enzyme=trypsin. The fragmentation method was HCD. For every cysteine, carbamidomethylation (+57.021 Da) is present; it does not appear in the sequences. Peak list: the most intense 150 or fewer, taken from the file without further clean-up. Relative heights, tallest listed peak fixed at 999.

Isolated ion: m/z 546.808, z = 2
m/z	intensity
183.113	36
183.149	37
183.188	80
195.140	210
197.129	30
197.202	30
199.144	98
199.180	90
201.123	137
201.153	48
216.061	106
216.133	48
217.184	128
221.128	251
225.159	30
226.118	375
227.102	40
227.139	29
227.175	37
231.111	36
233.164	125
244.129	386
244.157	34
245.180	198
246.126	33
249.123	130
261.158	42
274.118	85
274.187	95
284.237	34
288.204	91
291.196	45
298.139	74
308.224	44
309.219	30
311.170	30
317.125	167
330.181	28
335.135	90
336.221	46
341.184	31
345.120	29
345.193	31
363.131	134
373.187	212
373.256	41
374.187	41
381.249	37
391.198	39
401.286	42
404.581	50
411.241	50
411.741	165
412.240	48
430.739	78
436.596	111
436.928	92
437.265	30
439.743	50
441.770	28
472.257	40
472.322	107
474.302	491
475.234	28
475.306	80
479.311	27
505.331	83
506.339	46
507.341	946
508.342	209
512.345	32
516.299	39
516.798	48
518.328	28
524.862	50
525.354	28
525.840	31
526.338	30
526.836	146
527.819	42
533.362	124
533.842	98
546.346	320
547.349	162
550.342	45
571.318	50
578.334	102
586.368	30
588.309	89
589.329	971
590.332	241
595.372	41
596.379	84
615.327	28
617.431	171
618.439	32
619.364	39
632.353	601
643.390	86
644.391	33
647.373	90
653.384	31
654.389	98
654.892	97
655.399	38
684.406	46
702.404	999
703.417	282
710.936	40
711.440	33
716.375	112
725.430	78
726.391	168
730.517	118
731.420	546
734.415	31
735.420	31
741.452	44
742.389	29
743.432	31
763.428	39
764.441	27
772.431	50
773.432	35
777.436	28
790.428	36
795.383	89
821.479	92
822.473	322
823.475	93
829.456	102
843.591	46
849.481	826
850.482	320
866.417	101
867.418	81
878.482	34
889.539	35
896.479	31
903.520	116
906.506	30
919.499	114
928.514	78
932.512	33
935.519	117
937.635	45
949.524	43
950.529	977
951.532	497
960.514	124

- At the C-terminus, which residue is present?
  R (arginine).

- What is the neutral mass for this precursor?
  1091.601 Da [(m/z − 1.00728) × 2].

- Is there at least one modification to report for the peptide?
  Yes - carbamylation on the N-terminus.

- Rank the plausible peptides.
  [+43.0058]-VTFLDTVVR
Confidence: 0.99

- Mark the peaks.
  216.133 [a2], 226.118 [b2-H2O], 244.129 [b2], 274.187 [y2], 373.187 [b3-H2O], 373.256 [y3], 374.187 [b3-H2O 13C], 391.198 [b3], 474.302 [y4], 475.306 [y4 13C], 571.318 [y5-H2O], 589.329 [y5], 590.332 [y5 13C], 684.406 [y6-H2O], 849.481 [y7], 850.482 [y7 13C], 932.512 [y8-H2O], 950.529 [y8], 951.532 [y8 13C]

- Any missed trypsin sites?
  None were missed.